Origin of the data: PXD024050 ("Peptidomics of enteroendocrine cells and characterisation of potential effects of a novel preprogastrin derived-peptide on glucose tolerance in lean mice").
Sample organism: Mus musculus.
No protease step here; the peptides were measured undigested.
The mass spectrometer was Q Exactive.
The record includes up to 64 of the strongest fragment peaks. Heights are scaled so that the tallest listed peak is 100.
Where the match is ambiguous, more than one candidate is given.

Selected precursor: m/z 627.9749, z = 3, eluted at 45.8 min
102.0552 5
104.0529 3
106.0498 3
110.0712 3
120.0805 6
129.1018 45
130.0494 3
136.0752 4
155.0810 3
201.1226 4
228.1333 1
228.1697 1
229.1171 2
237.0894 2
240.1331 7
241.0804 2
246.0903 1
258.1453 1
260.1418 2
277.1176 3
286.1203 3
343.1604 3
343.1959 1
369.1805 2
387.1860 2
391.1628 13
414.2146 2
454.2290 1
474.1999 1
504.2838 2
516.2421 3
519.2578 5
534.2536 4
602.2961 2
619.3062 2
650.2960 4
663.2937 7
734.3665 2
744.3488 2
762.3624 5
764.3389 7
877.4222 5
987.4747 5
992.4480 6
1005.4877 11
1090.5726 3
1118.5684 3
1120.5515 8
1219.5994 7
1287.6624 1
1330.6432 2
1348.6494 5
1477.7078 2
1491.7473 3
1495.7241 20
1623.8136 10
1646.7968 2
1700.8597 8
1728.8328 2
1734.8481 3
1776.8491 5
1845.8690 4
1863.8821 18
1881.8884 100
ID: [+42.0106]-SEKFEVKDLNMKPGMS - very high, 99%
Chemical formula: C81H132N20O27S2
Precursor mass error: +0.9 ppm
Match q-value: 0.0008
Protein: Galectin-2 (Lgals2, Q9CQW5)
Residues the ladder does not order: P13-G14
Fragment matches:
mz,ion
1881.89,precursor
1495.72,y13
391.16,y4
1005.49,b8
1623.81,y14
1120.55,y10
764.34,y7
663.29,b5
240.13,internal-EK-H2O
1219.60,y11
120.08,imm F
992.45,y9
987.47,b8-H2O
519.26,y5
877.42,y8
762.36,b6
1776.85,b15
1348.65,y12
102.06,a1
650.30,y6
201.12,internal-EV-CO
534.25,b4
286.12,internal-PGM
1734.85,y15-H2O
1118.57,b9
277.12,internal-FE
155.08,internal-PG
516.24,b4-H2O
1090.57,a9
130.05,b1
343.16,internal-DLN
106.05,y1
104.05,imm M
1491.75,b12
1330.64,y12-H2O
1477.71,y13-H2O
237.09,y2
241.08,b2-H2O
387.19,b3
414.21,internal-MKPG
260.14,internal-MK
734.37,a6
744.35,b6-H2O
229.12,internal-EV
228.13,internal-LN
228.17,internal-VK
343.20,internal-VKD
246.09,internal-NM
474.20,internal-DLNM
258.15,internal-EK